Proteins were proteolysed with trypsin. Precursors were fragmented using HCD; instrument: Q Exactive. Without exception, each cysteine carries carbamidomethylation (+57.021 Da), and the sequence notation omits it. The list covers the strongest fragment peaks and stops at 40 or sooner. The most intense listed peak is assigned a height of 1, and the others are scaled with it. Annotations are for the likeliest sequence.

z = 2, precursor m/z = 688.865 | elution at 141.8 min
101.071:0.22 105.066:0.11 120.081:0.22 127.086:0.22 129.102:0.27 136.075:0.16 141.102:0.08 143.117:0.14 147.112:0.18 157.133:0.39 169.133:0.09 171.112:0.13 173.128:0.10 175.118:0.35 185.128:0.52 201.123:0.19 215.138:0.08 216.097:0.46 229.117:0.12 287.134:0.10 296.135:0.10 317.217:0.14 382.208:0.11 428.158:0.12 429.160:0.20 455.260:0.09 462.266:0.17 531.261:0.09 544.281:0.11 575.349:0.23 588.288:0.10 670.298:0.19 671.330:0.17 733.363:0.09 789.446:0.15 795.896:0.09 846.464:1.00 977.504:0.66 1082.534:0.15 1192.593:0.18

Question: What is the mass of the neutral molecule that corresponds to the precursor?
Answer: It comes to 1375.715 Da, via (m/z − 1.00728) × 2.

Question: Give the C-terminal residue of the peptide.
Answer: Arginine (R)

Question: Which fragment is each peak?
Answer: y1 175.118, y4 462.266, y5 575.349, y7 789.446, y8 846.464, y9 977.504, y11 1192.593, b2 185.128, b5 531.261, y10-H2O 2+ 544.281, b4-H2O 382.208, a2 157.133, int(LS-CO) 173.128, int(LS) 201.123, int(SQ) 216.097, int(DL) 229.117, int(ASQ) 287.134, imm(Q) 101.071

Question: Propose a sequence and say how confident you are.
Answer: LASQMGVDLSTVR [almost certain, 99%]

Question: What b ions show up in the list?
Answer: b2 and b5.

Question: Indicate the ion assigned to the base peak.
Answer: m/z 846.464 is labelled y8, which refers to the last 8 residues (GVDLSTVR), charge 1+.

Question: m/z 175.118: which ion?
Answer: The ion y1 accounts for m/z 175.118: the last residue (R), charge 1+.